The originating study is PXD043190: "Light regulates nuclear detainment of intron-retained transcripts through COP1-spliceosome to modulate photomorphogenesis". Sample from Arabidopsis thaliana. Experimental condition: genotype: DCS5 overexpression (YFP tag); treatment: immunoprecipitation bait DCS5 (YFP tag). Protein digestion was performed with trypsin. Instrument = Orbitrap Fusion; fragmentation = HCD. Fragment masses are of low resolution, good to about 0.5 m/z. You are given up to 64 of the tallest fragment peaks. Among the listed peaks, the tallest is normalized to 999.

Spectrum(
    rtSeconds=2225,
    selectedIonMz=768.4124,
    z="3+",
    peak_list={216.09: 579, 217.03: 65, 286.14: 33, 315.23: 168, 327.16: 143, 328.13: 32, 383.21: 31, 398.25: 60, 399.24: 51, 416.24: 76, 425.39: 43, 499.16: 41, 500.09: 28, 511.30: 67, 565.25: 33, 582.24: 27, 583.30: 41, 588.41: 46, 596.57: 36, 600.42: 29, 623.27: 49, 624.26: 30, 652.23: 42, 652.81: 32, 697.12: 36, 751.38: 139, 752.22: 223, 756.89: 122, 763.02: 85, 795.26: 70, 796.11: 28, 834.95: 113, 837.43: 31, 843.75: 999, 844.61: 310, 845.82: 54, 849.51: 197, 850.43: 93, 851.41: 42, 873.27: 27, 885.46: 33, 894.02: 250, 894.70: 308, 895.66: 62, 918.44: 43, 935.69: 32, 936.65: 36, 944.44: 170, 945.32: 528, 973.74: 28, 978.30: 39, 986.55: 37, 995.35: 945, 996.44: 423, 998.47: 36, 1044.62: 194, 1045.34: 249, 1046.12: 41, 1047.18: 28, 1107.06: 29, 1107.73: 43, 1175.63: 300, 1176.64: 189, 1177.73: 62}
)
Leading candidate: TNVTTTPSPTKPTKPETFISR, 0.99
Chemical formula: C101H167N27O34 | Theoretical neutral mass: 2302.2169 Da | Mass error: -0.7 ppm | Intensity explained: 54% | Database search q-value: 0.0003 | Measured neutral mass: 2302.215 Da | Termini: one end was not made by the enzyme | Residues whose order the peaks leave open: T1-N2, P7-S8, P9-K11, P12-K14, P15-E16, T17-R21
Fragment assignments:
- y5, 623.27
- y7, 849.51
- y10, 1175.63
- y10^2, 588.41
- y13^2, 751.38
- y15^2, 843.75
- y16^2, 894.02
- y17^2, 944.44
- y18^2, 995.35
- y19^2, 1044.62
- b2, 216.09
- b3, 315.23
- b4, 416.24
- b4-18, 398.25
- y15-17^2 or y15-18^2, 834.95
- y7 isotope, 850.43
- y10 isotope, 1176.64